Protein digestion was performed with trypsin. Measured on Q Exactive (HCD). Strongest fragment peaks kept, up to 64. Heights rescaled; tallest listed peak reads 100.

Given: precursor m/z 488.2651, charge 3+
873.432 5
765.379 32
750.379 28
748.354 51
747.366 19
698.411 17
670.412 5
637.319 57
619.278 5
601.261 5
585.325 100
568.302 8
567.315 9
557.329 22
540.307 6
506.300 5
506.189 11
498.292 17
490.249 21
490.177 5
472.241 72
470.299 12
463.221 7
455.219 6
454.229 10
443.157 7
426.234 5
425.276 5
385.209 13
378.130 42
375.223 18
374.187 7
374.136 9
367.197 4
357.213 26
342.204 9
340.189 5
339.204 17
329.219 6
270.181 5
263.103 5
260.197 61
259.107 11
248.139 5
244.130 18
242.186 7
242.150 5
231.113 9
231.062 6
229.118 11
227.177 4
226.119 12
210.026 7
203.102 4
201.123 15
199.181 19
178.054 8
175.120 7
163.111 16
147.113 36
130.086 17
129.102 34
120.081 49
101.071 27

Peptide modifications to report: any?
No modifications to list.

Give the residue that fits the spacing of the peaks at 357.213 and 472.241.
A gap of 115.028 fits aspartate (D), residue mass 115.027.

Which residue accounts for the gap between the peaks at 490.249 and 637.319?
Taking the difference yields 147.070, in agreement with phenylalanine (F), residue mass 147.068.

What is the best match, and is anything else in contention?
DKIDIIQFDDIK - near certain

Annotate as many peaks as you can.
m/z 101.071: Q immonium
m/z 120.081: F immonium
m/z 129.102: y1-H2O
m/z 130.086: y1-NH3
m/z 147.113: y1
m/z 199.181: II-CO internal
m/z 201.123: ID-CO internal
m/z 226.119: b2-H2O
m/z 227.177: II internal
m/z 229.118: ID internal
m/z 231.062: DD internal
m/z 242.150: IQ internal
m/z 242.186: y2-H2O
m/z 244.130: b2
m/z 260.197: y2
m/z 263.103: FD internal
m/z 329.219: a3
m/z 339.204: b3-H2O
m/z 340.189: b3-NH3
m/z 342.204: IDI internal
m/z 357.213: b3
m/z 374.187: y6-H2O(2+)
m/z 375.223: y3
m/z 378.130: FDD internal
m/z 454.229: b4-H2O
m/z 455.219: b4-NH3
m/z 470.299: KIDI internal
m/z 472.241: b4
m/z 490.249: y4
m/z 506.189: QFDD internal
m/z 557.329: a5
m/z 567.315: b5-H2O
m/z 568.302: b5-NH3
m/z 585.325: b5
m/z 637.319: y5
m/z 670.412: a6
m/z 698.411: b6
m/z 747.366: y6-H2O
m/z 748.354: y6-NH3
m/z 765.379: y6

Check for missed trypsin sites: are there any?
The chain stayed uncut after K2, which makes 1.